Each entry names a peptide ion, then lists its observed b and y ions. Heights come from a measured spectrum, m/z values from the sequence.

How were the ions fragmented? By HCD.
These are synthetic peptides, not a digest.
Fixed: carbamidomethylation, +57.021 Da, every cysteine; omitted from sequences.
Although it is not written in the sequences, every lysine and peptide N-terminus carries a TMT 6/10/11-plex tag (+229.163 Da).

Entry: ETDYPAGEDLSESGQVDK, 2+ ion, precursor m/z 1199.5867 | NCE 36
359.213 = 130 <b1+>
376.276 = 480 <y1+>
460.260 = 50 <b2+>
491.303 = 160 <y2+>
575.287 = 1000 <b3+>
590.371 = 80 <y3+>
718.430 = 30 <y4+>
738.351 = 340 <b4+>
775.451 = 90 <y5+>
835.404 = 70 <b5+>
862.483 = 160 <y6+>
906.441 = 90 <b6+>
991.526 = 40 <y7+>
1078.558 = 120 <y8+>
1092.505 = 80 <b8+>
1191.642 = 150 <y9+>
1207.532 = 150 <b9+>
1306.669 = 40 <y10+>
1492.733 = 80 <y12+>
1563.770 = 40 <y13+>
1660.823 = 170 <y14+>
1823.886 = 30 <y15+>

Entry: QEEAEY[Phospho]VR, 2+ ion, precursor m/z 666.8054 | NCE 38
175.119 = 1000 <y1+>
274.187 = 80 <y2+>
358.229 = 370 <b1+>
487.271 = 270 <b2+>
517.217 = 230 <y3+>
616.314 = 330 <b3+>
646.260 = 70 <y4+>
687.351 = 270 <b4+>
717.297 = 320 <y5+>
816.394 = 670 <b5+>
846.339 = 110 <y6+>
975.382 = 130 <y7+>
1059.423 = 350 <b6+>
1158.492 = 220 <b7+>

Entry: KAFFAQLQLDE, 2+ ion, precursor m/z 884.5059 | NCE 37
148.060 = 30 <y1+>
263.087 = 70 <y2+>
376.171 = 10 <y3+>
512.323 = 260 <b5++>
576.352 = 1000 <b6++>
587.428 = 80 <b1+>
632.895 = 400 <b7++>
658.465 = 60 <b2+>
696.924 = 220 <b8++>
753.466 = 20 <b9++>
805.534 = 70 <b3+>
810.979 = 60 <b10++>
952.602 = 100 <b4+>
1023.639 = 140 <b5+>
1151.698 = 170 <b6+>
1264.782 = 60 <b7+>
1392.840 = 20 <b8+>